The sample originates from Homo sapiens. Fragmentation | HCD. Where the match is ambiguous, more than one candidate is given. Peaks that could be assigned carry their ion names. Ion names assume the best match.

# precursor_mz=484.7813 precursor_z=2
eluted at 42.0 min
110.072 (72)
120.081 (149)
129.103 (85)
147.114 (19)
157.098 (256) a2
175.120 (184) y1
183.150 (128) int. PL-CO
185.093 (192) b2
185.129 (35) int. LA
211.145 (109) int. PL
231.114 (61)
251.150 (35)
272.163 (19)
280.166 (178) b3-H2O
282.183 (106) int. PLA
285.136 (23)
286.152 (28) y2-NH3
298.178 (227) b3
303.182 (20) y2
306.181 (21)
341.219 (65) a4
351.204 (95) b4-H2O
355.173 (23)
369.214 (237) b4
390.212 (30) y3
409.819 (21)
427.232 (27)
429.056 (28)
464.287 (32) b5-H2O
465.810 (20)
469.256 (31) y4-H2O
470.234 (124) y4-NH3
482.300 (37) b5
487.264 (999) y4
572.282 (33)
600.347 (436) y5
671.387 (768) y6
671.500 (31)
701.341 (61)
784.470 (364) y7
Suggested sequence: SPLALPSQR
Reliability: very high, 99%
Alternatives: none in contention
Mods: none; Formula: C42H73N13O13; Calculated monoisotopic mass: 967.5451 Da; Precursor mass error: +3.1 ppm; Intensity explained: 87%; Bonds covered: 7 of 8; Protein match: NF-kappa-B essential modulator (IKBKG, Q9Y6K9); Species: Homo sapiens; Measured neutral mass: 967.548 Da